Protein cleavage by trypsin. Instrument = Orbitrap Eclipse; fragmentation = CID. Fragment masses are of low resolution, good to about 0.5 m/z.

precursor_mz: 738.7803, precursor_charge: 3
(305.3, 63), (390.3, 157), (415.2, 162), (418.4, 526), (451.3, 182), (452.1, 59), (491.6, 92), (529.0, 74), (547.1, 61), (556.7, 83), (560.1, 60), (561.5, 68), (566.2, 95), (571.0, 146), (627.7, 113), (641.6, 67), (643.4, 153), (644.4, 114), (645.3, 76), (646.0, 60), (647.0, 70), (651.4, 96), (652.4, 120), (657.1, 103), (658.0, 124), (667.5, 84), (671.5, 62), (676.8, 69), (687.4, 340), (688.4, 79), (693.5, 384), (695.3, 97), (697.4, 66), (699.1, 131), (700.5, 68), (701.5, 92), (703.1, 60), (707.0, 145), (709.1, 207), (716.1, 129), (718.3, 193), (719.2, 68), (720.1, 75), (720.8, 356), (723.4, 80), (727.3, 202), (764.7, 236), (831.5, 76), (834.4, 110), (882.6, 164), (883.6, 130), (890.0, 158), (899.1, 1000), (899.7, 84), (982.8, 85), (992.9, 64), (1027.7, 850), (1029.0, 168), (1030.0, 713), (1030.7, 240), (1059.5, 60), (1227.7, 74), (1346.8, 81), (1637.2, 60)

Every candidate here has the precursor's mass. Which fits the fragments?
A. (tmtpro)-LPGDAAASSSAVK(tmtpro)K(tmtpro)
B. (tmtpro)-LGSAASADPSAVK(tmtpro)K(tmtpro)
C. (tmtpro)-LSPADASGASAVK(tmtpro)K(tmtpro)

A - (tmtpro)-LPGDAAASSSAVK(tmtpro)K(tmtpro).

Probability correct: 0.99
What each peak is: 390.3 [a1]; 415.2 [b6²⁺]; 418.4 [b1]; 451.3 [y1]; 529.0 [b9-H2O²⁺]; 571.0 [y5²⁺]; 658.0 [y7²⁺]; 687.4 [b4]; 688.4 [b4 M+1]; 693.5 [y8²⁺]; 720.1 [y9-H2O²⁺]; 764.7 [y10²⁺]; 882.6 [b13²⁺ or b7-H2O]; 890.0 [y13-H2O²⁺]; 899.1 [y13²⁺]; 982.8 [y3]; 1227.7 [y6]